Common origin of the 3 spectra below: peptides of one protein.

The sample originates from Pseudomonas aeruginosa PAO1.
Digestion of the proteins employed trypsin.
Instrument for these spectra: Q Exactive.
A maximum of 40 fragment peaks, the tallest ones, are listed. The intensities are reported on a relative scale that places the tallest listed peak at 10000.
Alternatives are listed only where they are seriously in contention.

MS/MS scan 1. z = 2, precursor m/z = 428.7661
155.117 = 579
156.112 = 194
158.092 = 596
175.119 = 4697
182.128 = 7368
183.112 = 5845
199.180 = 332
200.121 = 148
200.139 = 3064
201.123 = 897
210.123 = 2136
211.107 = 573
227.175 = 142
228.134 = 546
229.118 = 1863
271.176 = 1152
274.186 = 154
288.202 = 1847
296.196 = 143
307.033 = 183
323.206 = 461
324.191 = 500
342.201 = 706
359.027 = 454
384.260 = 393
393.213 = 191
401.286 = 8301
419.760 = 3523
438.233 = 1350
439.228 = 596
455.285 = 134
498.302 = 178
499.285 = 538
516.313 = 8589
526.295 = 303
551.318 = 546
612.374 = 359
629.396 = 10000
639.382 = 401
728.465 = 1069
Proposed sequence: QVLDLLR
Confidence: 0.99
Identified fragments: 158.09 (y1-NH3) | 175.12 (y1) | 199.18 (internal-LL-CO) | 200.14 (a2) | 201.12 (internal-LD-CO) | 210.12 (b2-H2O) | 211.11 (b2-NH3) | 227.18 (internal-LL) | 228.13 (b2) | 229.12 (internal-LD) | 271.18 (y2-NH3) | 288.20 (y2) | 323.21 (b3-H2O) | 324.19 (b3-NH3) | 342.20 (internal-LDL) | 384.26 (y3-NH3) | 401.29 (y3) | 419.76 (prec-H2O²⁺) | 438.23 (b4-H2O) | 455.29 (internal-LDLL) | 498.30 (y4-H2O) | 499.29 (y4-NH3) | 516.31 (y4) | 551.32 (b5-H2O) | 612.37 (y5-NH3) | 629.40 (y5) | 728.47 (y6)

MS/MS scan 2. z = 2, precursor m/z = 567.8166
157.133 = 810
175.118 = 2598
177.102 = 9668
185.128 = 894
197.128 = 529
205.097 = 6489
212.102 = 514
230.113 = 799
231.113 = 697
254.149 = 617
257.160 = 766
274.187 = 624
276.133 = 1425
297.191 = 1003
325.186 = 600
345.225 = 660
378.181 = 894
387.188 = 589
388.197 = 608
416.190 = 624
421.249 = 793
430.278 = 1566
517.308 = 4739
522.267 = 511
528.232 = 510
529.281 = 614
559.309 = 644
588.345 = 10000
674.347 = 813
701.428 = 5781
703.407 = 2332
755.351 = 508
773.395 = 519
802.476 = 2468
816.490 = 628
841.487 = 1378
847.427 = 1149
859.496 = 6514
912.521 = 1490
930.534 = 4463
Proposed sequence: GFAGTLASGVVR
Confidence: 0.99
Identified fragments: 157.13 (internal-LA-CO) | 175.12 (y1) | 177.10 (a2) | 185.13 (internal-LA) | 205.10 (b2) | 212.10 (internal-AGT-H2O) | 230.11 (internal-AGT) | 257.16 (y2-NH3) | 274.19 (y2) | 276.13 (b3) | 416.19 (b5-H2O) | 421.25 (y9-H2O²⁺) | 430.28 (y4) | 517.31 (y5) | 529.28 (b6-H2O) | 588.35 (y6) | 701.43 (y7) | 802.48 (y8) | 841.49 (y9-H2O) | 859.50 (y9) | 912.52 (y10-H2O) | 930.53 (y10)

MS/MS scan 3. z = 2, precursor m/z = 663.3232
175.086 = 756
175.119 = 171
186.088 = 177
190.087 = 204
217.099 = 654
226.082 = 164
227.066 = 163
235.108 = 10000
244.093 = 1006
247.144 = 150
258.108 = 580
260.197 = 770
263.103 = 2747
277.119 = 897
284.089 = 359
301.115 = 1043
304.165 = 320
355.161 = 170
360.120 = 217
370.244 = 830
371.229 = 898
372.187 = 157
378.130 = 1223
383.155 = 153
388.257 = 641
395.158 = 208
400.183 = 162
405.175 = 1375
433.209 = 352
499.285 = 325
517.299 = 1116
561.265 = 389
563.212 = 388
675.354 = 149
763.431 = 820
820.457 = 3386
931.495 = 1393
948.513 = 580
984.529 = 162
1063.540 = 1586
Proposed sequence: DFDQGVFEQIK
Confidence: 0.99
Identified fragments: 186.09 (internal-QG) | 235.11 (a2) | 244.09 (internal-DQ) | 247.14 (internal-VF) | 258.11 (internal-EQ) | 260.20 (y2) | 263.10 (b2) | 277.12 (internal-FE) | 301.12 (internal-DQG) | 304.17 (internal-GVF) | 360.12 (b3-H2O) | 370.24 (y3-H2O) | 371.23 (y3-NH3) | 378.13 (b3) | 388.26 (y3) | 400.18 (internal-DQGV) | 405.18 (internal-FEQ) | 433.21 (internal-GVFE) | 499.29 (y4-H2O) | 517.30 (y4) | 563.21 (b5) | 763.43 (y6) | 820.46 (y7) | 931.50 (y8-NH3) | 948.51 (y8) | 1063.54 (y9)

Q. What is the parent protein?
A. Bifunctional enzyme CysN/CysC (cysNC, O50274).

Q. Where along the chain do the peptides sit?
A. DFDQGVFEQIK (171-181), GFAGTLASGVVR (260-271), QVLDLLR (622-628).

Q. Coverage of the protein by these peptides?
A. Sequence coverage is 5% (30 of 633 residues).